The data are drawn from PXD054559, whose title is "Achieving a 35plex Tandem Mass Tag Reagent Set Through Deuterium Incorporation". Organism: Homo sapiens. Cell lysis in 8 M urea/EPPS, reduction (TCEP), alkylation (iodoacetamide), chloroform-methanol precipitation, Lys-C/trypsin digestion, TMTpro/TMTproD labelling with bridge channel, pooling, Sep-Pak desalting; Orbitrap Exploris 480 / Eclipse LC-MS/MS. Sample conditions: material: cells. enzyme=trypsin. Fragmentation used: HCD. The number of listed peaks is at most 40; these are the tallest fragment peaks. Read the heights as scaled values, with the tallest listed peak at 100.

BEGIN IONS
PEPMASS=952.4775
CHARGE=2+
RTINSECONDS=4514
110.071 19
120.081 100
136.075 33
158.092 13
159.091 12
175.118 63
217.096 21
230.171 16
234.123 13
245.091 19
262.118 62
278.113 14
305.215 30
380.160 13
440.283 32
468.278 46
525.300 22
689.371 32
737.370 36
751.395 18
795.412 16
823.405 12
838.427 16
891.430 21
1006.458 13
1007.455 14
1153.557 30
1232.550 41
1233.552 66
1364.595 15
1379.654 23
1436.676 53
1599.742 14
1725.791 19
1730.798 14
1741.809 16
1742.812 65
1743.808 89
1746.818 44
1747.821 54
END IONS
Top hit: [TMTpro]-YGPESLSEFTQWR
Certainty: very high
Also possible: nothing close
Monoisotopic mass: 1902.9437 Da
Mass error: -1.7 ppm
Bond coverage: 6 of 12
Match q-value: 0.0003
Protein match: Leucine-rich repeat and WD repeat-containing protein 1 (LRWD1, Q9UFC0)
Position in protein: 179-191
Protein's organism: Homo sapiens
Observed mass: 1902.940 Da
Order not shown by the fragments: P3-E4, L6-E8, F9-W12
Ion assignments: imm F (120.081) | imm Y (136.075) | y1-NH3+ (158.092) | imm W (159.091) | y1+ (175.118) | intact tag (305.215) | a1+ (440.283) | b1+ (468.278) | b2+ (525.300) | y5+ (737.370) | b4+ (751.395) | b5+ (838.427) | y9+ (1153.557) | y11+ (1379.654) | y12+ (1436.676)